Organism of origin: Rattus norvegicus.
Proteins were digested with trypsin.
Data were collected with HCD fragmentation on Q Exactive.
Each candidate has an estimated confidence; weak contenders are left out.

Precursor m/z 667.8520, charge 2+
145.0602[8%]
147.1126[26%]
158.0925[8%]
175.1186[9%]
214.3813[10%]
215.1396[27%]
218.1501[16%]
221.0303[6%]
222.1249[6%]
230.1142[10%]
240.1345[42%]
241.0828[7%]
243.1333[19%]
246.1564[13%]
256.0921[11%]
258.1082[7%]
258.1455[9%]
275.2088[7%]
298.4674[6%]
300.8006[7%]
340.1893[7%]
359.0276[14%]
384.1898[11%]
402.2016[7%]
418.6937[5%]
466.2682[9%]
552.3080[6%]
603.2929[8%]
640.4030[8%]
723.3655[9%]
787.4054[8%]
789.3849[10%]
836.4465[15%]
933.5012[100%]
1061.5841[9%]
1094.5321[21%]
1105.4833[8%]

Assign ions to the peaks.
y1 147.1126
y2 218.1501
y4 466.2682
y6 723.3655
y7 836.4465
y8 933.5012
y9 1061.5841
b2 145.0602
b4 402.2016
b3-18 256.0921
b4-18 384.1898
int(LE-28) 215.1396
int(QT) 230.1142
int(EK-18) 240.1345
int(LE) 243.1333
int(EQ) 258.1082
int(EK) 258.1455

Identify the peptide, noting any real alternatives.
* GSEKPLEQTFAK: 0.99

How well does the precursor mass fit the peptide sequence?
With a calculated m/z of 667.8512, the error comes to +1.2 ppm.

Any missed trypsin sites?
No.